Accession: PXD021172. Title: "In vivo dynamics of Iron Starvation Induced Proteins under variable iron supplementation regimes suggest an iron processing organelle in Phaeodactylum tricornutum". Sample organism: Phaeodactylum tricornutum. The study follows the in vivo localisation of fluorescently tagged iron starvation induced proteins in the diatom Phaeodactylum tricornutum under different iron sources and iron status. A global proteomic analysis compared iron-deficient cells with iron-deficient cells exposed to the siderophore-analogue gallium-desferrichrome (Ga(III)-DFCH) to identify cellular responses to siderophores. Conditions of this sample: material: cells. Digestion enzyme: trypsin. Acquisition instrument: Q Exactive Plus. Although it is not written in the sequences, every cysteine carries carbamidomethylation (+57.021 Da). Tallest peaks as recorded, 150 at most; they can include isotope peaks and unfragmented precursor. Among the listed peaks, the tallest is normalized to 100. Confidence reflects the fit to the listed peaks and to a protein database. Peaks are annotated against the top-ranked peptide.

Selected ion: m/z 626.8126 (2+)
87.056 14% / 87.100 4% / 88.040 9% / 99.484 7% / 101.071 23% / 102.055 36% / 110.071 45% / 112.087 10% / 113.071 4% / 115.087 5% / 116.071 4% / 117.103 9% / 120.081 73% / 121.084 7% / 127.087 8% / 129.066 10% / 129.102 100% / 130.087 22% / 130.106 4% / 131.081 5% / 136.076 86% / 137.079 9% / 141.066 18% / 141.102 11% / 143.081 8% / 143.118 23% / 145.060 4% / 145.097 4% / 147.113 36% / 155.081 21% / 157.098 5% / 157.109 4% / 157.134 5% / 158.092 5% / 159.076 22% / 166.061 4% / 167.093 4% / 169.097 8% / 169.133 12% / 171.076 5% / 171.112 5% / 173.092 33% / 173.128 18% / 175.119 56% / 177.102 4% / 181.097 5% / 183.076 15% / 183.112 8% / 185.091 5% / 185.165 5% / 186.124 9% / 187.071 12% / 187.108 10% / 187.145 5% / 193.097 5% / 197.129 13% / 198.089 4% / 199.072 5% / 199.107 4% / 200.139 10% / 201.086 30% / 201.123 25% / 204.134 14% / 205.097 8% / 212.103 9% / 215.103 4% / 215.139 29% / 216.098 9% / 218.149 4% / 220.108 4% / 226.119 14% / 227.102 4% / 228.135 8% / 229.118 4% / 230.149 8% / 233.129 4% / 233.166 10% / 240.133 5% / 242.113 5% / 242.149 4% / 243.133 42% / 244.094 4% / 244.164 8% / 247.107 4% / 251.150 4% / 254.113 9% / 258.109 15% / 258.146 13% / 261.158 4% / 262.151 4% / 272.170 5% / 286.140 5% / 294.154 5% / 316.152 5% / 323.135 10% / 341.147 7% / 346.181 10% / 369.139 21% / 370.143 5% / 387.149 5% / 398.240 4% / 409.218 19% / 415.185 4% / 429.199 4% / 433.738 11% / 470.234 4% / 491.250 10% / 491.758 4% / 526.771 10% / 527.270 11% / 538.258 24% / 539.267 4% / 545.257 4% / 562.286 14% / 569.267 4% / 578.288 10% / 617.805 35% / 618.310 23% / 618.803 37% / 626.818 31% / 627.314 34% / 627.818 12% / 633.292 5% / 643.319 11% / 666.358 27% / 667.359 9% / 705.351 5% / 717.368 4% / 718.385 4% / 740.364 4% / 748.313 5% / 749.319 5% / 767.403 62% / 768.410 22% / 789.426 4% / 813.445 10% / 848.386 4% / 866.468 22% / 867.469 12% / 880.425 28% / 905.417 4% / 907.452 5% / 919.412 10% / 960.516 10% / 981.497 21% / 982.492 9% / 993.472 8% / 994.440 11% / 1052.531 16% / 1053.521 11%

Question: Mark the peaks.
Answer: imm D (88.040), a1+ (102.055), imm R-NH3 (112.087), imm F (120.081), imm F 13C (121.084), y1-H2O+ (157.109), y1-NH3+ (158.092), a2+ (173.092), y1+ (175.119), b2-H2O+ (183.076), b2+ (201.086), b3-H2O+ (254.113), internal AAD (258.109), y2+ (262.151), internal ADV (286.140), internal DVT (316.152), b4-H2O+ (369.139), b4-H2O+ 13C (370.143), b4+ (387.149), y3+ (409.218), y7++ (433.738), y8++ (491.250), y9++ (526.771), y9++ 13C (527.270), y4+ (538.258), y10++ (562.286), precursor-H2O++ (617.805), precursor-H2O++ 13C (618.310), y5+ (666.358), y5+ 13C (667.359), y6+ (767.403), y6+ 13C (768.410), y7+ (866.468), y7+ 13C (867.469), y8+ (981.497), y9+ (1052.531)

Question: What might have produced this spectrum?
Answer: EAADVTKEFSR
Estimated probability: 99%
Lower-ranked matches: none in contention

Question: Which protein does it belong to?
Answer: Thioredoxin domain-containing protein (PHATRDRAFT_47306, B7G3X6), residues 150 to 160.

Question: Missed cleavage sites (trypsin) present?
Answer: 1; cleavage was missed after K7.

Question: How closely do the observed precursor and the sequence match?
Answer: The deviation from the calculated m/z of 626.8120 is +0.9 ppm.